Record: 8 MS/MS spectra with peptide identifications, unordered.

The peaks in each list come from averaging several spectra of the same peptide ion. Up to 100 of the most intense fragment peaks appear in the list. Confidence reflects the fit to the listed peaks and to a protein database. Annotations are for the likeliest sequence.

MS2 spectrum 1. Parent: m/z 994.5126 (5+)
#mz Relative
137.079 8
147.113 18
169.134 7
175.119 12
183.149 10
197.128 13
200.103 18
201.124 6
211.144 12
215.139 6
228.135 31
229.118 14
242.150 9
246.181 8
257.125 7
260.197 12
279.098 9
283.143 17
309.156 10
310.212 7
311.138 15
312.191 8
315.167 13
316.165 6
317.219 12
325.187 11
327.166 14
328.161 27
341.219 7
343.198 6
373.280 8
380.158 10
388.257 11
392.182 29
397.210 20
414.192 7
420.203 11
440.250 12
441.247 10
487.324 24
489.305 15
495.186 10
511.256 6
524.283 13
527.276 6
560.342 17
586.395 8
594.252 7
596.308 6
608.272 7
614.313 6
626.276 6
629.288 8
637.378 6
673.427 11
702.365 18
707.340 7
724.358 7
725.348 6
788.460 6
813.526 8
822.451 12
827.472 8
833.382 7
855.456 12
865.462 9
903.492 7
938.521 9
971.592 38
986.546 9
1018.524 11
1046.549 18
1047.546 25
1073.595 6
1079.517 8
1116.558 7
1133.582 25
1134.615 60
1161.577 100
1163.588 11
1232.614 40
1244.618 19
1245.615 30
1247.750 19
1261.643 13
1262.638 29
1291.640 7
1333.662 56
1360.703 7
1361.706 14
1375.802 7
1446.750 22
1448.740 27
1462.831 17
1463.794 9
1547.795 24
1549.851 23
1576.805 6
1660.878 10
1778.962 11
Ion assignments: y(1) at 147.113 | y(2) at 260.197 | y(3) at 373.280 | y(4) at 487.324 | y(5) at 586.395 | y(7) at 813.526 | y(17)++ at 938.521 | y(9) at 971.592 | y(18)-NH3++ at 986.546 | y(11) at 1247.750 | y(12) at 1375.802 | y(13) at 1462.831 | y(14) at 1549.851 | y(15)-NH3 at 1660.878 | y(16) at 1778.962
Candidate: C(+39.99)EYTVPGEIFTTENGVKVIGYTDLPGRLPTQSSQLYGTNLVNLLK - 90%
Explained intensity: 15%
From protein: NAD(P) transhydrogenase subunit alpha (pntA, P07001)

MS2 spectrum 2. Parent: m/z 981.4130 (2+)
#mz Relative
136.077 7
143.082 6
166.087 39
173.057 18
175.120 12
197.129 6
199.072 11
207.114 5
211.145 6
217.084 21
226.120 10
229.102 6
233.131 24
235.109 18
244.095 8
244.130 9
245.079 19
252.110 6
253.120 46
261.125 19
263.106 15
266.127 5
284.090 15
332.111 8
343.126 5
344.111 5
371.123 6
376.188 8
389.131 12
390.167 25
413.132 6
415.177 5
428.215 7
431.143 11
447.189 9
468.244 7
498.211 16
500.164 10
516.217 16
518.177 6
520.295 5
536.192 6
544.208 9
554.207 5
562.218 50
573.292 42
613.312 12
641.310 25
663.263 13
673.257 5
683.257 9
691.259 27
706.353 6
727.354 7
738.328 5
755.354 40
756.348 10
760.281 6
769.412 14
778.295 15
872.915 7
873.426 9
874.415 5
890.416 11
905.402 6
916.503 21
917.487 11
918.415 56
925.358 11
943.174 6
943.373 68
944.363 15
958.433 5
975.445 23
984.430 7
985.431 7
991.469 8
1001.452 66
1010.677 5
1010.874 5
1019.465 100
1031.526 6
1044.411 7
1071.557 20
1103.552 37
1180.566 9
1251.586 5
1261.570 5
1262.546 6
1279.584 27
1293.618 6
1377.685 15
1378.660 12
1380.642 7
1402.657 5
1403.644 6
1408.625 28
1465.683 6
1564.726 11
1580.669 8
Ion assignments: imm(Y) at 136.077 | y(1) at 166.087 | int(GD) at 173.057 | int(ES-H2O) at 199.072 | int(ES) at 217.084 | int(PY-CO) at 233.131 | a(2) at 235.109 | int(DE) at 245.079 | int(HN) at 252.110 | y(2) at 253.120 | int(PY) at 261.125 | b(2) at 263.106 | int(QH) at 266.127 | int(DES) at 332.111 | b(3) at 376.188 | int(GDES) at 389.131 | int(PYE) at 390.167 | int(HNY) at 415.177 | int(EGDE) at 431.143 | int(PYEG) at 447.189 | int(HNYT) at 516.217 | y(5) at 554.207 | int(PYEGD) at 562.218 | a(5) at 613.312 | b(5) at 641.310 | y(6) at 683.257 | int(PYEGDE) at 691.259 | a(6) at 727.354 | b(6)-NH3 at 738.328 | b(6) at 755.354 | b(6) isotope at 756.348 | a(7) at 890.416 | b(7) at 918.415 | y(8)-H2O at 925.358 | y(8) at 943.373 | y(8) isotope at 944.363 | a(8) at 991.469 | b(8)-H2O at 1001.452 | b(8) at 1019.465 | y(9) at 1044.411 | a(10) at 1251.586 | b(10)-H2O at 1261.570 | b(10)-NH3 at 1262.546 | b(10) at 1279.584 | a(11) at 1380.642 | b(11) at 1408.625 | b(13) at 1580.669
Candidate: DFIQHNYTPYEGDESF - 99%
Explained intensity: 65%
From protein: PFL-like enzyme TdcE (tdcE, P42632)

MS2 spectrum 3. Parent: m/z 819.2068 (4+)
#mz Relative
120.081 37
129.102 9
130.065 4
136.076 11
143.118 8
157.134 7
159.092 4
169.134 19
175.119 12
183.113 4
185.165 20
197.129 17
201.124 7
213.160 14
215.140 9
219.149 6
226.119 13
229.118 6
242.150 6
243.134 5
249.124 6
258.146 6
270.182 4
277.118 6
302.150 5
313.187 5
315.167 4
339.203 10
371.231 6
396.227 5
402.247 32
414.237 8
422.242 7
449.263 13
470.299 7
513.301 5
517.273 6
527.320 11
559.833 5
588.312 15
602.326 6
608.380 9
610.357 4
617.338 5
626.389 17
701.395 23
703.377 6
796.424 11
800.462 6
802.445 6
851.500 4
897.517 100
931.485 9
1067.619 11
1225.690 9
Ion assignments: a(2) at 143.118 | int(PV-CO) at 169.134 | y(1) at 175.119 | int(SI-H2O) at 183.113 | int(VI-CO) at 185.165 | int(PV) at 197.129 | int(SI) at 201.124 | int(VI) at 213.160 | int(IT) at 215.140 | b(5)-H2O++ at 219.149 | int(VE) at 229.118 | int(AVA) at 242.150 | int(LE) at 243.134 | int(GSI) at 258.146 | int(VGI) at 270.182 | y(4) at 402.247 | y(9)++ at 449.263 | y(5) at 517.273 | y(6) at 588.312 | b(7)-NH3 at 608.380 | y(7) at 701.395 | y(8) at 800.462 | y(9) at 897.517 | y(11) at 1067.619 | y(13) at 1225.690
Candidate: AVKVGIGPGSITAVADAVEALEGTGIPVIADGGIR - 90%
Explained intensity: 60%

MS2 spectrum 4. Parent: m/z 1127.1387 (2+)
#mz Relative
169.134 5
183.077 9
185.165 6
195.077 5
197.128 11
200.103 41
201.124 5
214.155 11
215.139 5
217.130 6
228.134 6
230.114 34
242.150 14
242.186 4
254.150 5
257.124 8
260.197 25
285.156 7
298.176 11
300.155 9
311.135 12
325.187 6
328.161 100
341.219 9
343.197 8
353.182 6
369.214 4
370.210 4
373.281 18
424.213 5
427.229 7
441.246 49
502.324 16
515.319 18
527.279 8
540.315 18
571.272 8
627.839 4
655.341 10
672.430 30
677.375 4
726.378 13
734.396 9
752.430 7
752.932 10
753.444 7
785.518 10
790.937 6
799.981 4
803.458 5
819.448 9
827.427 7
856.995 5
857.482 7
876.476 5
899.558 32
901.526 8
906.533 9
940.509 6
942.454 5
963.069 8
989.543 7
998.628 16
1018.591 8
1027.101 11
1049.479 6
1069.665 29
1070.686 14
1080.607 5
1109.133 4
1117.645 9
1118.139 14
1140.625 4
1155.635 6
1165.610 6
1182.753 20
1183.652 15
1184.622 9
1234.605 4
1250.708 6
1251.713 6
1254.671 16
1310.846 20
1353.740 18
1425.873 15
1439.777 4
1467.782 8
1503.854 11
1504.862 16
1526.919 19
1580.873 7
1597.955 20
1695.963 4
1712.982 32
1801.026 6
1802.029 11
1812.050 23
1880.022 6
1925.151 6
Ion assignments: b(2)-NH3 at 183.077 | b(2) at 200.103 | int(QI-CO) at 214.155 | int(QI) at 242.150 | y(2)-H2O at 242.186 | int(QQ) at 257.124 | y(2) at 260.197 | int(GLE) at 300.155 | b(3)-NH3 at 311.135 | b(3) at 328.161 | int(QIV) at 341.219 | int(QQI) at 370.210 | y(3) at 373.281 | b(4) at 441.246 | y(4) at 502.324 | b(5) at 540.315 | b(12)++ at 627.839 | b(6) at 655.341 | y(6) at 672.430 | b(13)++ at 677.375 | b(7) at 726.378 | y(7) at 785.518 | y(15)++ at 799.981 | b(8) at 827.427 | y(16)++ at 857.482 | b(17)++ at 876.476 | b(9) at 942.454 | y(19)-H2O++ at 1018.591 | p-H2O++ at 1118.139 | b(12) at 1254.671 | b(13) at 1353.740 | y(16)-H2O at 1695.963
Candidate: AQQIVDATDKLAVN(+0.98)IGLEILK - 85% or AQQ(+0.98)IVDATDKLAVNIGLEILK - 15%
Localization is not certain.
Explained intensity: 43%
From protein: Transaldolase B (talB, P0A870)

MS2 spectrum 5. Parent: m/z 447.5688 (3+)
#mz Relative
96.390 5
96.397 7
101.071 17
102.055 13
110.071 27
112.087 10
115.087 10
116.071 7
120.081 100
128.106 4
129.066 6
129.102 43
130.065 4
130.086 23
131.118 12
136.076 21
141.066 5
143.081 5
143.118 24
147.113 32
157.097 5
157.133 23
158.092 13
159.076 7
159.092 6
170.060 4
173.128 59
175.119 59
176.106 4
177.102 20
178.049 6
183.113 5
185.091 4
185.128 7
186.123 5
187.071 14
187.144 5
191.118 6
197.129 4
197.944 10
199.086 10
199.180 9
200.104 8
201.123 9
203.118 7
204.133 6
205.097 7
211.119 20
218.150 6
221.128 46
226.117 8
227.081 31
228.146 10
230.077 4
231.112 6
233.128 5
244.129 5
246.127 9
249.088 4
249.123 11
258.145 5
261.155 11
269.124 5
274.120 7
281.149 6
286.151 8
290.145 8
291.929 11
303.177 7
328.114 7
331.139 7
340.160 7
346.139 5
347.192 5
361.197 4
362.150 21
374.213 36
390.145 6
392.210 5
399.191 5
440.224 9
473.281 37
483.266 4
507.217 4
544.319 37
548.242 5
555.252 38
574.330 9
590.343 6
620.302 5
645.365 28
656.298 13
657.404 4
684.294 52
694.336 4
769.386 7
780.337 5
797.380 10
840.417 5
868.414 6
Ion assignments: imm(Q) at 101.071 | imm(E) at 102.055 | imm(R-NH3) at 112.087 | y(1)-NH3 at 158.092 | y(1) at 175.119 | b(2)-NH3 at 211.119 | b(2) at 228.146 | b(5)-H2O++ at 269.124 | y(2)-NH3 at 286.151 | y(2) at 303.177 | int(PDD) at 328.114 | y(3) at 374.213 | b(7)++ at 399.191 | b(4) at 440.224 | y(4) at 473.281 | y(5) at 544.319 | b(5) at 555.252 | a(6) at 656.298 | y(6) at 657.404 | b(6) at 684.294 | a(7) at 769.386 | b(7) at 797.380 | a(8) at 840.417 | b(8) at 868.414
Candidate: ARPDDELAVAQR - 99%
Explained intensity: 32%
From protein: Oxygen-independent coproporphyrinogen III oxidase (hemN, P32131)

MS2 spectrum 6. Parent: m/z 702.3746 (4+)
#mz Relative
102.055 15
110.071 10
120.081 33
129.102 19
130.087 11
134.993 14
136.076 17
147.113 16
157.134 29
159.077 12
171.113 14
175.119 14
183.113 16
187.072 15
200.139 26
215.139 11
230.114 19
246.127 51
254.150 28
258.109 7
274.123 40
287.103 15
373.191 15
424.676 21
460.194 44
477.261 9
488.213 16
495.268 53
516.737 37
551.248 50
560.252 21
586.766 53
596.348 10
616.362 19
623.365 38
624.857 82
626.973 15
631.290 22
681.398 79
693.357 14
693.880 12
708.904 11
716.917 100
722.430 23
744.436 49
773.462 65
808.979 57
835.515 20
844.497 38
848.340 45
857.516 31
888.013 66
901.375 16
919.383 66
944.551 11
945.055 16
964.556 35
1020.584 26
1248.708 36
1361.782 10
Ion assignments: imm(E) at 102.055 | imm(H) at 110.071 | y(1)-H2O at 129.102 | y(1)-NH3 at 130.087 | y(1) at 147.113 | int(SA) at 159.077 | int(IG) at 171.113 | int(GE) at 187.072 | int(SAA) at 230.114 | a(2) at 246.127 | int(GEA) at 258.109 | b(2) at 274.123 | b(3) at 373.191 | y(4)-H2O at 477.261 | b(4) at 488.213 | y(4) at 495.268 | y(10)++ at 596.348 | y(5) at 623.365 | y(11)++ at 624.857 | y(12)++ at 681.398 | y(13)++ at 716.917 | y(6) at 722.430 | y(14)++ at 773.462 | y(15)++ at 808.979 | y(7) at 835.515 | y(16)++ at 844.497 | b(8) at 848.340 | y(17)++ at 888.013 | b(9)-H2O at 901.375 | b(9) at 919.383 | y(18)++ at 944.551 | y(18)++ isotope at 945.055 | y(8) at 964.556 | y(11) at 1248.708 | y(12) at 1361.782
Candidate: C(+57.02)IVDSSGEALSAALAIGNIELVKPNHK - 99%
Explained intensity: 64%

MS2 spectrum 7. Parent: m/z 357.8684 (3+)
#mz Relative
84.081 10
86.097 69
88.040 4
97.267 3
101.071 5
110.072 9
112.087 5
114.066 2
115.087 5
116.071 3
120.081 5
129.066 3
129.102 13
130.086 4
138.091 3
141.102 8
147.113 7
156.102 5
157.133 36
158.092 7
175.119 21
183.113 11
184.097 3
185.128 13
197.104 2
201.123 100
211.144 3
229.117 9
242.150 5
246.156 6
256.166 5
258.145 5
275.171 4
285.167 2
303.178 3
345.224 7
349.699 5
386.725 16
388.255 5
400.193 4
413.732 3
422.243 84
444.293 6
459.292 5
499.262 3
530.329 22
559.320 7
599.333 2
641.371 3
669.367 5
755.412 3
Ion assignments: imm(L/I) at 86.097 | a(1) at 88.040 | int(AG-CO) at 101.071 | imm(R-NH3) at 112.087 | int(AG) at 129.066 | int(LA-CO) at 157.133 | y(1)-NH3 at 158.092 | y(1) at 175.119 | int(LA) at 185.128 | a(2) at 201.123 | b(2) at 229.117 | int(LAG) at 242.150 | y(2) at 246.156 | int(AGR) at 285.167 | y(3) at 345.224 | y(6)-NH3++ at 349.699 | y(7)++ at 386.725 | int(AGRD) at 400.193 | y(8)++ at 422.243 | y(4) at 444.293 | y(5) at 559.320 | y(7)-NH3 at 755.412
Candidate: DLAGRDVVAR - 99%
Explained intensity: 72%
From protein: Succinate dehydrogenase flavoprotein subunit (sdhA, P0AC41)

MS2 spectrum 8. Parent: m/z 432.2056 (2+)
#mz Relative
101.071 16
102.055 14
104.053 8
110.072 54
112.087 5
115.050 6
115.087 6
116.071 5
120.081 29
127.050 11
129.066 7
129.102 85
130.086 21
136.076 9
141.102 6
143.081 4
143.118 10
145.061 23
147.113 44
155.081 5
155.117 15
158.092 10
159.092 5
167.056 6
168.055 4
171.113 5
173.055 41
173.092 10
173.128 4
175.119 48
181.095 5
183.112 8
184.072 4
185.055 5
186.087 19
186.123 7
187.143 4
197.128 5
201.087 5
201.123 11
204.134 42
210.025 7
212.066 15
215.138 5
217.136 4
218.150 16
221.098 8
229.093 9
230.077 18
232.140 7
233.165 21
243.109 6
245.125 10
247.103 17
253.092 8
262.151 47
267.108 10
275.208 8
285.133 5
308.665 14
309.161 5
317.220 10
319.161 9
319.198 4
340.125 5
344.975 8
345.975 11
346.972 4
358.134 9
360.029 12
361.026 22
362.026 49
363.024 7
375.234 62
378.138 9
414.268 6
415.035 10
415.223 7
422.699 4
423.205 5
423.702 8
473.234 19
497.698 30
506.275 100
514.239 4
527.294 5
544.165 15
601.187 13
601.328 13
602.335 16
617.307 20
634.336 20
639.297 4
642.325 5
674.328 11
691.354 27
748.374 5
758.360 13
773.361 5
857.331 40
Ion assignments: imm(Q) at 101.071 | imm(M) at 104.053 | imm(R-NH3) at 112.087 | a(2) at 145.061 | y(1)-NH3 at 158.092 | b(2) at 173.055 | y(1) at 175.119 | b(3)-H2O at 212.066 | b(3) at 230.077 | int(GGQ) at 243.109 | y(2)-NH3 at 245.125 | y(2) at 262.151 | y(5)-H2O++ at 308.665 | y(5)-NH3++ at 309.161 | b(4)-H2O at 340.125 | b(4) at 358.134 | y(3) at 375.234 | y(4) at 506.275 | y(5)-NH3 at 617.307 | y(5) at 634.336 | y(6)-NH3 at 674.328 | y(6) at 691.354 | y(7) at 748.374
Candidate: DGGQMLSR - 99%
Explained intensity: 35%
From protein: Uncharacterized lipoprotein GfcD (gfcD, P75882)

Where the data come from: Species sampled: Escherichia coli. Fragmentation | HCD.